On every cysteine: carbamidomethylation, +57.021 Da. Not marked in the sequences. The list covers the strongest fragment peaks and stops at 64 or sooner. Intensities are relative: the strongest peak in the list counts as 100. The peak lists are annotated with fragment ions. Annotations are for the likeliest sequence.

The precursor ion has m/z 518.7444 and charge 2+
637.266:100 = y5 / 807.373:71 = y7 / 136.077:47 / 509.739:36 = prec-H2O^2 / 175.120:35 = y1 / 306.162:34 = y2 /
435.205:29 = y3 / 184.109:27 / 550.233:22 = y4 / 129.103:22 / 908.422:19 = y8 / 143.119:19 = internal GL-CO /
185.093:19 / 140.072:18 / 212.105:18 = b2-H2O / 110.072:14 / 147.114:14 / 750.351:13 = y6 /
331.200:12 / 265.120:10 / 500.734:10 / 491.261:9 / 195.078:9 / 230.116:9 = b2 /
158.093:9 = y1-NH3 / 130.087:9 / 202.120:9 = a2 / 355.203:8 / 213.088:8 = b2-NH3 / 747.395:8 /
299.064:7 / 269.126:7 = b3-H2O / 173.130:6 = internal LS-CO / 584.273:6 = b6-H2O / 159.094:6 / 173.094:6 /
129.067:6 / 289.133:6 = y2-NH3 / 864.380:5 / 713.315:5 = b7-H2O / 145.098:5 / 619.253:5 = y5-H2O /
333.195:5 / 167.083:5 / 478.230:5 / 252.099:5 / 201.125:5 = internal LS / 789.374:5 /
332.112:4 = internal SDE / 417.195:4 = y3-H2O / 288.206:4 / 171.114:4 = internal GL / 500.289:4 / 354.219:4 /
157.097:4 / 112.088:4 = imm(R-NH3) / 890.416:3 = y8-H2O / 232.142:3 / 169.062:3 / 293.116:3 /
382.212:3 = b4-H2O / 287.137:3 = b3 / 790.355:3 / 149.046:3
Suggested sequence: QTGLSDEMR, almost certain, 99%
Molecular formula: C40H69N13O17S
Monoisotopic mass: 1035.4655 Da
Precursor error: +8.4 ppm
Bonds covered: 8 of 8
Protein's organism: Bombyx mori
Residues whose order the peaks leave open: none

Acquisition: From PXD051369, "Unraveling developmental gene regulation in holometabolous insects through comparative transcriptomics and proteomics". Sample from Bombyx mori. The sample: material: whole animal; time: egg, freshly laid (white); stage: egg. Enzyme: trypsin. Spectra were acquired by HCD fragmentation; the instrument was Orbitrap Exploris 480.